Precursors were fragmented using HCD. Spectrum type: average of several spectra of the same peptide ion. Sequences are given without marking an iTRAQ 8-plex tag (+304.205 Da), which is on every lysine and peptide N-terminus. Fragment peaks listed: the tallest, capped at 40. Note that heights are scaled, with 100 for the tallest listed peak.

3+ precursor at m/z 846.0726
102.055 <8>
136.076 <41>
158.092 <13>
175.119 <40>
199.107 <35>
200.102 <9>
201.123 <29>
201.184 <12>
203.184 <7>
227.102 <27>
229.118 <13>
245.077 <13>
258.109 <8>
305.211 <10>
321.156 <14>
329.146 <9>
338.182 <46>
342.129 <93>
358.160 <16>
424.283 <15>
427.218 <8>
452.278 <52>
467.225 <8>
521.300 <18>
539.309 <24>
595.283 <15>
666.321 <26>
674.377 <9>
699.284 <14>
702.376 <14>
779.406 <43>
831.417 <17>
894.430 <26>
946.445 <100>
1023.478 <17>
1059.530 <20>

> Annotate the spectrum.
m/z 946.445: b5
m/z 342.129: internal PED
m/z 452.278: b1
m/z 338.182: y2
m/z 779.406: y6
m/z 136.076: immonium Y
m/z 175.119: y1
m/z 199.107: internal PE-CO
m/z 201.123: internal DI-CO
m/z 227.102: internal PE
m/z 894.430: y7
m/z 666.321: y5
m/z 539.309: b2
m/z 1059.530: b6
m/z 521.300: b2-H2O
m/z 831.417: b4
m/z 1023.478: y8
m/z 358.160: internal EDI
m/z 595.283: y4
m/z 424.283: a1
m/z 702.376: b3
m/z 321.156: y2-NH3
m/z 699.284: internal PEDLED
m/z 229.118: internal DI
m/z 245.077: internal ED
m/z 158.092: y1-NH3
m/z 305.211: tag ion
m/z 674.377: a3
m/z 329.146: internal AQE
m/z 200.102: internal AQ
m/z 102.055: immonium E
m/z 467.225: y3
m/z 258.109: internal QE

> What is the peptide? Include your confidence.
FSYEDIPEDLEDLAQEYR [secure, 99%]